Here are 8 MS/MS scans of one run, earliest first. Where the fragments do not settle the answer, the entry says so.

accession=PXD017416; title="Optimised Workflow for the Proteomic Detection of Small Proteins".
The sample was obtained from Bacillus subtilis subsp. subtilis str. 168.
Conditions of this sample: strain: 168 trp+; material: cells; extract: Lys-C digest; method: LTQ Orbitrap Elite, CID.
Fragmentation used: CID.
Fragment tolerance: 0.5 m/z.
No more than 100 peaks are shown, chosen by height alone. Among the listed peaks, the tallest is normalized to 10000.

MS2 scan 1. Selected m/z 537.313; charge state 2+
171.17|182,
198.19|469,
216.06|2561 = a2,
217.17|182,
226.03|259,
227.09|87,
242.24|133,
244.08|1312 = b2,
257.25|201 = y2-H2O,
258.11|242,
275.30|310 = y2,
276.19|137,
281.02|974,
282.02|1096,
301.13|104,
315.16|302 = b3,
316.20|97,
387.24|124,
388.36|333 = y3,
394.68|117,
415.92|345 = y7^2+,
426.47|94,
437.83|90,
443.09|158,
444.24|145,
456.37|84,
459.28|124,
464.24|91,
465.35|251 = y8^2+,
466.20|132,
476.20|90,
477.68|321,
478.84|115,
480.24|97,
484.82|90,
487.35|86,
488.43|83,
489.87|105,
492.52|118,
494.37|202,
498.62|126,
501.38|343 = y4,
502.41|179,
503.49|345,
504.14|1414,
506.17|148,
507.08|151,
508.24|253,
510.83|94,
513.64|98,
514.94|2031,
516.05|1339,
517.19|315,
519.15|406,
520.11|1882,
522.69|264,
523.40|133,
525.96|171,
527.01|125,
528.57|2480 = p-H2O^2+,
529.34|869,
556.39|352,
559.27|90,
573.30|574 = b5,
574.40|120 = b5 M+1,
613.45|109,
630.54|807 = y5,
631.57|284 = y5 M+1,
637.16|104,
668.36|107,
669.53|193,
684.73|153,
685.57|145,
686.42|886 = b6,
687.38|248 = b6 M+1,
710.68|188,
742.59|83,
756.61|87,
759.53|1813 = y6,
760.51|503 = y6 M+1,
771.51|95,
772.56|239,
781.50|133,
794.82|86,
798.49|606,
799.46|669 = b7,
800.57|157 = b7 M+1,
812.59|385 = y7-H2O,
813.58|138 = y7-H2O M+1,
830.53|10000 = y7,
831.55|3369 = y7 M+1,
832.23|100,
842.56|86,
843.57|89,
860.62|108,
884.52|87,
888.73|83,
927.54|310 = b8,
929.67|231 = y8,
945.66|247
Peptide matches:
#1 (cam)-SVAEEIIKK	moderate

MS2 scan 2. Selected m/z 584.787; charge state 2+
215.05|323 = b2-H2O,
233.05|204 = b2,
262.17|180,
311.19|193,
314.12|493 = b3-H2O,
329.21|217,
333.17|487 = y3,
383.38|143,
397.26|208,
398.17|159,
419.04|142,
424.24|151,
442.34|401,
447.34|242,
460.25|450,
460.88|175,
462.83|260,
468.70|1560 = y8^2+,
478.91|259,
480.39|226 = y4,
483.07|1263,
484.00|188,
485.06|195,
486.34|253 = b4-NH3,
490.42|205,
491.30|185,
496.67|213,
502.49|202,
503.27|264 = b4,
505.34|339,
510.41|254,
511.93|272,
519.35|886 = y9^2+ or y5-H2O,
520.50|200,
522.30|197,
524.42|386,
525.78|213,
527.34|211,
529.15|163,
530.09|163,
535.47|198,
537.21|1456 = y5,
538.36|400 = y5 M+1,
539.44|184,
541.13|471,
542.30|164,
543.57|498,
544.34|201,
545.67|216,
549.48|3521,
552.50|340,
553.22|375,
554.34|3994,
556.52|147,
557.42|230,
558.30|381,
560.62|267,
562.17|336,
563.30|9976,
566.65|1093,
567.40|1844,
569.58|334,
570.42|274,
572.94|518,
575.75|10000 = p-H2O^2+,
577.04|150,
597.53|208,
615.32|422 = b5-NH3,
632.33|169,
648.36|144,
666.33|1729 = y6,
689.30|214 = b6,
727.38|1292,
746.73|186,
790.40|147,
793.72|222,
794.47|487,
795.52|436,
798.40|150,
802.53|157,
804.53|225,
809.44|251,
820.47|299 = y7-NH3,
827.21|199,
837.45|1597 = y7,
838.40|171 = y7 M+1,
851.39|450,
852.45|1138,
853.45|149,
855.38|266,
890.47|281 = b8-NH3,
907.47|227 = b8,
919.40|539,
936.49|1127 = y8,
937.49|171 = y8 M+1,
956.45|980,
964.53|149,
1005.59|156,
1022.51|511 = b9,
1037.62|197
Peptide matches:
#1 MTVK(carb)EGFADK	strong
Intensity explained: 36%
From protein: Heme-degrading monooxygenase HmoA (hmoA, O31534)
Residues: 8-17
Species: Bacillus subtilis
Residues whose order the peaks leave open: M1-T2

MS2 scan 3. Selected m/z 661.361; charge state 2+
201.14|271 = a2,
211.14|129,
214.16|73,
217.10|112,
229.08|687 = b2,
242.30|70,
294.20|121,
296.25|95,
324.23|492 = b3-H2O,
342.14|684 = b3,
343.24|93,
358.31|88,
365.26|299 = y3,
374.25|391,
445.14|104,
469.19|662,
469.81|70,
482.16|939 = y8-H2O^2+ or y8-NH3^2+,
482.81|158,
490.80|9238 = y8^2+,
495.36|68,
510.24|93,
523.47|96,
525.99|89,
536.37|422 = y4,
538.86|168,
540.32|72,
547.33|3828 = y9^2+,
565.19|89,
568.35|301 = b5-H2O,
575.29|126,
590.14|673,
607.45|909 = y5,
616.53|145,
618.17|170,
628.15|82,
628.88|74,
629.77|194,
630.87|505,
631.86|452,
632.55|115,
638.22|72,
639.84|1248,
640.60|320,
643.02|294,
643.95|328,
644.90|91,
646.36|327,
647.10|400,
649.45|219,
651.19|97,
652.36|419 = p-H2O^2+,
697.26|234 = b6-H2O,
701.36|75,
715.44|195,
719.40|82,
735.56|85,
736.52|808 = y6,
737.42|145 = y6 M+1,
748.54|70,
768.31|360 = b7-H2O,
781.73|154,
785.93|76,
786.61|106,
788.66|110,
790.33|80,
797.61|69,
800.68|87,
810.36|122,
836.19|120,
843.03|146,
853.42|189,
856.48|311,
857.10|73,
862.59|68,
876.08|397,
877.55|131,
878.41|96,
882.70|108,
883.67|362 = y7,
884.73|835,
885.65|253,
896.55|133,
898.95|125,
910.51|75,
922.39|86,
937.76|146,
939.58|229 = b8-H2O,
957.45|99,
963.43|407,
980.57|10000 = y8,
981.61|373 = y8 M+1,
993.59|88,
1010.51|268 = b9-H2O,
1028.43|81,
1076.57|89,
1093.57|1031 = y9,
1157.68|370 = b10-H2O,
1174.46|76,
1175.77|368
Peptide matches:
#1 EVLPFEAK(carb)AFK	strong
Intensity explained: 69%
From protein: Alkyl hydroperoxide reductase C (ahpC, P80239)
Residues: 7-17
Species: Bacillus subtilis
Residues whose order the peaks leave open: E1-V2, A9-K11

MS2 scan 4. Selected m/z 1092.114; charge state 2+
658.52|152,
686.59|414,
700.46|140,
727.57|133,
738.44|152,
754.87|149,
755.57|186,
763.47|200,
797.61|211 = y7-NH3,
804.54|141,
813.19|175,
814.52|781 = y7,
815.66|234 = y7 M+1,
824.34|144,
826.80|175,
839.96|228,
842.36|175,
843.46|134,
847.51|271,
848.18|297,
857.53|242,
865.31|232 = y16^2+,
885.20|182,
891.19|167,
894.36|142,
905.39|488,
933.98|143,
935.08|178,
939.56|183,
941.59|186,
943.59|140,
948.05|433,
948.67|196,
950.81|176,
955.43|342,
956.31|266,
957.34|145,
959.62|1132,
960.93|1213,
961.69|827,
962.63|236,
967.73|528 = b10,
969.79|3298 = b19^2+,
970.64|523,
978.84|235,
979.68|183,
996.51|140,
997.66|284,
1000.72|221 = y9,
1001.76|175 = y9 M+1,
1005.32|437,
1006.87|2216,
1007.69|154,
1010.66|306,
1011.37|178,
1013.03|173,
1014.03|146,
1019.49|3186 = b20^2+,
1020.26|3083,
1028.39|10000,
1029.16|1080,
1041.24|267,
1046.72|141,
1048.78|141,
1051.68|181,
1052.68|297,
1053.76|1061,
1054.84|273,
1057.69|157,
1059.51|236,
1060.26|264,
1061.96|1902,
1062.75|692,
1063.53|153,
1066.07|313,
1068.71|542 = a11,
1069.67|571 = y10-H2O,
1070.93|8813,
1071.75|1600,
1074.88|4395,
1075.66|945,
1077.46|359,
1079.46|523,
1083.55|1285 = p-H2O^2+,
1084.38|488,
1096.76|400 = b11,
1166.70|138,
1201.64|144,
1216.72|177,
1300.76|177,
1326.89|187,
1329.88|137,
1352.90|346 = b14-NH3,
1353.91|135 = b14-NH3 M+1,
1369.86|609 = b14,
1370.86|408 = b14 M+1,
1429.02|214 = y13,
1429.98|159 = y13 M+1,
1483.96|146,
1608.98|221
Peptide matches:
#1 (carb)-IVAAGSGRVLESGERVALEVK	strong
Intensity explained: 20%
From protein: Co-chaperonin GroES (groES, P28599)
Residues: 39-59
Species: Bacillus subtilis
Residues whose order the peaks leave open: I1-G5, S6-R8, V9-L10, G13-E14, R15-E19

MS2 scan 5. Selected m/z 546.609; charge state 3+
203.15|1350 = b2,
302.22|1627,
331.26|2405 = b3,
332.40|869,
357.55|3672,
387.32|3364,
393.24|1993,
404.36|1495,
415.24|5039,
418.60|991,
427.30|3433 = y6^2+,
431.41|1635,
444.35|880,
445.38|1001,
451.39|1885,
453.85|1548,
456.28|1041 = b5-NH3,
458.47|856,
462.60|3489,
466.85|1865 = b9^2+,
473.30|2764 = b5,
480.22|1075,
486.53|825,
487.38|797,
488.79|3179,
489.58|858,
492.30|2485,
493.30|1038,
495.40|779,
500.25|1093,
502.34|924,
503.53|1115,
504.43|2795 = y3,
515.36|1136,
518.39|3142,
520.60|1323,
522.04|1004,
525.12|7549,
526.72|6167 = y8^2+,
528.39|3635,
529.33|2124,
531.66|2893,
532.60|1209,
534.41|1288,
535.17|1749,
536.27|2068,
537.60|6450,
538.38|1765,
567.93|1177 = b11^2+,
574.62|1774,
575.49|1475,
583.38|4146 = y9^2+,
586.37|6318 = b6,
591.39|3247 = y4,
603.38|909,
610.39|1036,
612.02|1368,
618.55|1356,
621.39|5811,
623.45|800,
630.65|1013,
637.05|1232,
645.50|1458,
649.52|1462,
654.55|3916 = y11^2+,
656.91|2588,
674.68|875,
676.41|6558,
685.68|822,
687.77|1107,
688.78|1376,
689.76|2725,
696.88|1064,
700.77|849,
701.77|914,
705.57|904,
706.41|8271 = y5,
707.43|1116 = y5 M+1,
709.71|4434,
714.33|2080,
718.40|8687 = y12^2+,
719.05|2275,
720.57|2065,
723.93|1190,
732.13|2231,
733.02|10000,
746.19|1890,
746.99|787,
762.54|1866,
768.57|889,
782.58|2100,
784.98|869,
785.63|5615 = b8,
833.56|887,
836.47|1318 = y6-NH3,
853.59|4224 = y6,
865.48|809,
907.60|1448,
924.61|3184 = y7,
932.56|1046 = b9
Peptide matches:
#1 AMQAALQAFDSWK(carb)K	strong
Intensity explained: 32%
From protein: 1-pyrroline-5-carboxylate dehydrogenase (rocA, P39634)
Residues: 78-91
Species: Bacillus subtilis
Residues whose order the peaks leave open: A1-M2, W12-K14

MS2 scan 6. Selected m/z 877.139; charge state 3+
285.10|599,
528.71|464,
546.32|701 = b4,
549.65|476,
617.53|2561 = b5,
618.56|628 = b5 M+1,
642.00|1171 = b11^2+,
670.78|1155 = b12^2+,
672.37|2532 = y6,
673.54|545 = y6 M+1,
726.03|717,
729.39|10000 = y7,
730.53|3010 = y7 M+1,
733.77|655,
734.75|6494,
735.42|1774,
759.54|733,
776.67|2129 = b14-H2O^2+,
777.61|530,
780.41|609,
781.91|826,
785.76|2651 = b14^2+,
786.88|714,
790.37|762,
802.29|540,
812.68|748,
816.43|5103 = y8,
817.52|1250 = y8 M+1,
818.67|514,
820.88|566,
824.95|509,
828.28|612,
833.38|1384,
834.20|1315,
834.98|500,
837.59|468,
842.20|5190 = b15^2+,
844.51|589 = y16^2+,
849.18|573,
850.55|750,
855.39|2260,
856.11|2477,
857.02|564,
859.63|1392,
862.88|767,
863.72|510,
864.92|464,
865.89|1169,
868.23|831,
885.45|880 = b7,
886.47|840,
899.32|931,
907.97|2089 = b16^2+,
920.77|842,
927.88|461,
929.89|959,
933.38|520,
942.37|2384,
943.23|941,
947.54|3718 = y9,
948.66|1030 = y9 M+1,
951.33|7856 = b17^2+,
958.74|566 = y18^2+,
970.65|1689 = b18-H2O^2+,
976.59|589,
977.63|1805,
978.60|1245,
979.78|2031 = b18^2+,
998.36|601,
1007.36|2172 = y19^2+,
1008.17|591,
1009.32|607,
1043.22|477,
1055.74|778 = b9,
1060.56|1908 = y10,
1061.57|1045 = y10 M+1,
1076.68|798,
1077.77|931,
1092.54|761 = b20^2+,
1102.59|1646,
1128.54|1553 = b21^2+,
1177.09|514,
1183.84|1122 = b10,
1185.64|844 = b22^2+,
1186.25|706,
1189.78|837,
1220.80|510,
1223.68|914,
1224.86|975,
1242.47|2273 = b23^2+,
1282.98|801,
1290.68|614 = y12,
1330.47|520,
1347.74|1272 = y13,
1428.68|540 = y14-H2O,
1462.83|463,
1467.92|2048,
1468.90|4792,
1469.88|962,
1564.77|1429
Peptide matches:
#1 RYILAPK(carb)GIQVGTEIMSGPEADIK	strong
Intensity explained: 53%
From protein: Large ribosomal subunit protein uL2 (rplB, P42919)
Residues: 102-125
Species: Bacillus subtilis
Residues whose order the peaks leave open: R1-L4, T13-E14, P19-E20

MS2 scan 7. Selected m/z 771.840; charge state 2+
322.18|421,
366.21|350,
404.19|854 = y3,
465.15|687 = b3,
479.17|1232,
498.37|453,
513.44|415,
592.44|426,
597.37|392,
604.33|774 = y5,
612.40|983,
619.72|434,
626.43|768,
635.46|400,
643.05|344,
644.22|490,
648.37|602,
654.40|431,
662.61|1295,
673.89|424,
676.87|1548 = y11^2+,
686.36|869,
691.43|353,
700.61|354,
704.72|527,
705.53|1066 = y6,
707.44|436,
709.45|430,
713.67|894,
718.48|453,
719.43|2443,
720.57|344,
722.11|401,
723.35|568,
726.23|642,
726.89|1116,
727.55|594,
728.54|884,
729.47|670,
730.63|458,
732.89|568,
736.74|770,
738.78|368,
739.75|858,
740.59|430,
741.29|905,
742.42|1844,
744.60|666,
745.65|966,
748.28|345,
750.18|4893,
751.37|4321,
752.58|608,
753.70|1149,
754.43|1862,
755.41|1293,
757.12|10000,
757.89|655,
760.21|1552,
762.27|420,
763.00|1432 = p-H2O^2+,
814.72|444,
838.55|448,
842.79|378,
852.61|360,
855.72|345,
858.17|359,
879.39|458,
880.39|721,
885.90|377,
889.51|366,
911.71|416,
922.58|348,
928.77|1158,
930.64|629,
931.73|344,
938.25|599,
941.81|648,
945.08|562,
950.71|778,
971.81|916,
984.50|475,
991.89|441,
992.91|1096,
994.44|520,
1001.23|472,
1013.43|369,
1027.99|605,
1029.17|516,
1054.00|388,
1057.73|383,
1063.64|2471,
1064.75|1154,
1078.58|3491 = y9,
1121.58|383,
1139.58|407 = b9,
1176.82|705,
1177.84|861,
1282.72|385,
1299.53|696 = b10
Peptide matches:
#1 (carb)-FNC(cam)PEFTSLC(cam)PK	weak

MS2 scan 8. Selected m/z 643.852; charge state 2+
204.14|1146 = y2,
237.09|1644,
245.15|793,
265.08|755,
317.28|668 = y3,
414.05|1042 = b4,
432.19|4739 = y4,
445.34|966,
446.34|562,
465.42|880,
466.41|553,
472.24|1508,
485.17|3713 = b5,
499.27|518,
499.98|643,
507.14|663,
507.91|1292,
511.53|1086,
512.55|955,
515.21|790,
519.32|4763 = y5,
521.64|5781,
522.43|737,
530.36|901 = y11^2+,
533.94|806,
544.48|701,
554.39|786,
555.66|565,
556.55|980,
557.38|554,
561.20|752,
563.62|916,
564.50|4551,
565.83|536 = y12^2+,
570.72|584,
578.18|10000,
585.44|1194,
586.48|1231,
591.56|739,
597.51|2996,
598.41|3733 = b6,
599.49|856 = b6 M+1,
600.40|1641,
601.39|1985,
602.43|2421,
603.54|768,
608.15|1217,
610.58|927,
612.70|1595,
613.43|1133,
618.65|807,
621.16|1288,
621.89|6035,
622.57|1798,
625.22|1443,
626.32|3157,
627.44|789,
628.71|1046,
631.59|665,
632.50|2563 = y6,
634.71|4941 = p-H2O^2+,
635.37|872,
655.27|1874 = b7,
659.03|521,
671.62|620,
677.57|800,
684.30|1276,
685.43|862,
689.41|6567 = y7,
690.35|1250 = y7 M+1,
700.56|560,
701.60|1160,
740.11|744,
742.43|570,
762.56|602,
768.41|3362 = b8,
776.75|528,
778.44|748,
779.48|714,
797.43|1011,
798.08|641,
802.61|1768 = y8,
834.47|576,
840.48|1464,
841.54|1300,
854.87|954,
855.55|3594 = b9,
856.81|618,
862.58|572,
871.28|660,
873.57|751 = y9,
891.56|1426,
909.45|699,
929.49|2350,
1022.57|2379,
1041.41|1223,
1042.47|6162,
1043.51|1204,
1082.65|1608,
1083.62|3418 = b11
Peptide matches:
#1 (carb)-IAADALGLSDIGK	strong
Intensity explained: 32%
From protein: Uncharacterized protein YvbH (yvbH, O32245)
Residues: 5-17
Species: Bacillus subtilis
Residues whose order the peaks leave open: A3-D4, G12-K13